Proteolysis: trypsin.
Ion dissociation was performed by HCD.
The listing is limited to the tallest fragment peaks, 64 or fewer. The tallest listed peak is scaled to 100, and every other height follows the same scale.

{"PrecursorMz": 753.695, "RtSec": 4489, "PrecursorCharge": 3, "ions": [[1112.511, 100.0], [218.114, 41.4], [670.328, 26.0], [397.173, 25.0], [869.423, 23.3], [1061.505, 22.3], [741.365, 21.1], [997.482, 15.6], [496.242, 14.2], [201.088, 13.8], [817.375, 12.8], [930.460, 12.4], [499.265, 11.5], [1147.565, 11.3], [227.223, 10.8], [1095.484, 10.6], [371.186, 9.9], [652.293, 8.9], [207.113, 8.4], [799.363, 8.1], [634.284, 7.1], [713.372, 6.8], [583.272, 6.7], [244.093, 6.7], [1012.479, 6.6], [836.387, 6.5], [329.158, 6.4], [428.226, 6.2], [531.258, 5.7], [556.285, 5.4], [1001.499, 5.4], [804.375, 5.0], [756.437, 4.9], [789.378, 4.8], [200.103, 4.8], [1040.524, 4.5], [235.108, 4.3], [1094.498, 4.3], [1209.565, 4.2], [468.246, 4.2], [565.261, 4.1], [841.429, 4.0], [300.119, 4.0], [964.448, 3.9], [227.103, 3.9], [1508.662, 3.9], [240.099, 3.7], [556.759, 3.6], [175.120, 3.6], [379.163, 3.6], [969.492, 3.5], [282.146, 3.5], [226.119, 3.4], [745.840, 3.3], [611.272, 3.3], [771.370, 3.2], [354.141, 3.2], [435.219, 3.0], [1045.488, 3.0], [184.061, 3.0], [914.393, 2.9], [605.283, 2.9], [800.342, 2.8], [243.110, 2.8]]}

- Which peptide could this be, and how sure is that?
  1) RGDVAGNAQQDPPSDVSSFIAQ 0.99

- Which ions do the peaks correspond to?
  218.11 y2 | 1147.57 y11 | 329.16 b3 | 428.23 b4 | 499.27 b5 | 556.29 b6 | 670.33 b7 | 741.37 b8 | 371.19 b8++ | 869.42 b9 | 435.22 b9++ | 997.48 b10 | 1112.51 b11 | 556.76 b11++ | 1209.57 b12 | 605.28 b12++ | 1508.66 b15 | 804.38 b16++ | 200.10 y2-H2O | 201.09 y2-NH3 | 1094.50 b11-H2O | 1095.48 b11-NH3 | 745.84 b15-H2O++ | 1012.48 b20-H2O++ | 713.37 a8 | 841.43 a9 | 969.49 a10 | 207.11 internal SF-CO | 235.11 internal SF | 243.11 internal AGN | 244.09 internal QD | 282.15 internal PPS | 300.12 internal PSD | 397.17 internal DPPS | 496.24 internal PPSDV | 583.27 internal PPSDVS

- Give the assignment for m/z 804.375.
  The ion b16++ accounts for m/z 804.375: the first 16 residues (RGDVAGNAQQDPPSDV), charge 2+.